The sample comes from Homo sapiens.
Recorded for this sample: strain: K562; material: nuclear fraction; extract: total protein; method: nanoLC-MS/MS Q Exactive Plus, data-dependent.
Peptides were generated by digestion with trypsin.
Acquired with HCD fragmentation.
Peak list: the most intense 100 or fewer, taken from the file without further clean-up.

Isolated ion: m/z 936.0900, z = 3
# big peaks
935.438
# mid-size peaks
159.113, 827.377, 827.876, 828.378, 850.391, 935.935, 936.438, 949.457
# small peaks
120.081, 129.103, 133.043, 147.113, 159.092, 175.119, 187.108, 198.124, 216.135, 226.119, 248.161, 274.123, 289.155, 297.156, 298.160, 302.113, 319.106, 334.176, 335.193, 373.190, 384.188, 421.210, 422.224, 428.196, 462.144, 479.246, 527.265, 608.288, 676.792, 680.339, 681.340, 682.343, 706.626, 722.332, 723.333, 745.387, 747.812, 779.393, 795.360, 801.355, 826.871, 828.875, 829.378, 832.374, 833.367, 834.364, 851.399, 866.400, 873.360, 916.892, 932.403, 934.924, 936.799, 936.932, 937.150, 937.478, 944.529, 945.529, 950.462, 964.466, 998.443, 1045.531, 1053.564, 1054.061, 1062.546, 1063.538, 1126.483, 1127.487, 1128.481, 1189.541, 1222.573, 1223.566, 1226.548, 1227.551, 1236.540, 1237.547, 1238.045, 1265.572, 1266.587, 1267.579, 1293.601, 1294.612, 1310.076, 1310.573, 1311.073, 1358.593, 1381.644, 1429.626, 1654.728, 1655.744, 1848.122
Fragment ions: immonium F = 120.081, y1-H2O = 129.103, immonium C(cam) = 133.043, y1 = 147.113, a2 = 159.113, b2 = 187.108, y2 = 248.161, int C(+57.02)L = 274.123, int WD = 302.113, int C(+57.02)SA = 319.106, b3 = 334.176, y3 = 335.193, int C(+57.02)LV = 373.190, b4 = 421.210, y4 = 422.224, int WDC(+57.02) = 462.144, y5 = 479.246, y6 = 608.288, y7 = 722.332, y7 iso1 = 723.333, b7 = 779.393, y8-H2O = 832.374, y8-NH3 = 833.367, y8-NH3 iso1 = 834.364, y8 = 850.391, y8 iso1 = 851.399, y9 = 949.457, y9 iso1 = 950.462, b9 = 964.466, y10 = 1062.546, y11 = 1222.573, y11 iso1 = 1223.566, y22++ = 1236.540, b11 = 1265.572, y12 = 1293.601, y12 iso1 = 1294.612, y23++ = 1310.076, y23++ iso1 = 1310.573, y23++ iso2 = 1311.073
Rank 1: SVFSTKEGQWDC(+57.02)SAC(+57.02)LVQNEGSSTK with an M+1 precursor
Assignment confidence: 90%
Other contenders: nothing close
Elemental formula: C116H181N33O44S2
Intensity explained: 33%
Protein: E3 SUMO-protein ligase RanBP2 (RANBP2, P49792)
Position in protein: 1474-1498
Neutral mass: 2805.248 Da (M+1 peak)
Residues whose order the peaks leave open: S1-V2, T5-E7, G8-Q9, W10-D11, C12-S13